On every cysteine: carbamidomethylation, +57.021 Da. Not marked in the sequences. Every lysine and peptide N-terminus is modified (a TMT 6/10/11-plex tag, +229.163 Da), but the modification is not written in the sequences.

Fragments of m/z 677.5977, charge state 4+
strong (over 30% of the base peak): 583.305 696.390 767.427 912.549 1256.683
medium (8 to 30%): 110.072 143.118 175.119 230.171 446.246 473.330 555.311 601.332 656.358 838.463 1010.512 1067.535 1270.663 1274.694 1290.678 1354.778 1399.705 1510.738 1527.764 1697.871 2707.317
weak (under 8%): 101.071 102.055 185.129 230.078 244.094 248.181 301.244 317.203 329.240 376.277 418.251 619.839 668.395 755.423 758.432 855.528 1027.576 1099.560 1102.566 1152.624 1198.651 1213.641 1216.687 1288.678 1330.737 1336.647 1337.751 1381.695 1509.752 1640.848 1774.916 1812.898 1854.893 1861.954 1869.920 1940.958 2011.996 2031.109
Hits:
* SEHLAAGDGLQEGGEDGPREPK, 99%
Formula: C108[13C]8H185N31[15N]2O41
Precursor error: +0.1 ppm
Bonds covered: 18 of 21
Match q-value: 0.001
Species: Homo sapiens
Residues the ladder does not order: G14-E15, P18-E20
Explained peaks: {"b3": 583.305, "y6": 912.549, "b4": 696.390, "b5": 767.427, "b2": 446.246, "tag ion": 230.171, "y10": 1270.663, "a3": 555.311, "b9": 1067.535, "immonium H": 110.072, "y11": 1399.705, "y12": 1527.764, "y14": 1697.871, "y2": 473.330, "b11-H2O": 1290.678, "b8": 1010.512, "y12-NH3": 1510.738, "b6": 838.463, "y16": 1869.920, "a4": 668.395, "y1": 376.277, "y17": 1940.958, "y7": 1027.576, "y13": 1640.848, "y18": 2011.996, "immonium Q": 101.071, "y15": 1812.898, "y11-H2O": 1381.695, "b1": 317.203, "a2": 418.251, "immonium E": 102.055, "internal AGD": 244.094, "y9": 1213.641, "internal GDG": 230.078, "y5": 855.528, "y12-H2O": 1509.752, "internal LA": 185.129}

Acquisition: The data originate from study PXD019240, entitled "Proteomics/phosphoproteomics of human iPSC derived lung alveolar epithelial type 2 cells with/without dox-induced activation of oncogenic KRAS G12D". The sample comes from Homo sapiens. Recorded for this sample: strain: iPSC line with NKX2-1 GFP and SFTPC tdTomato reporters; material: iPSC-derived alveolar epithelial type 2 cells; genotype: doxycycline-inducible KRAS G12D in AAVS1; extract: whole proteome; tmt mix: doxycycline vs vehicle. The protein sample was treated with trypsin for digestion. Data acquired on Q Exactive HF-X. The peak lists were processed by MaxQuant, which moves fragments of known charge to their 1+ m/z.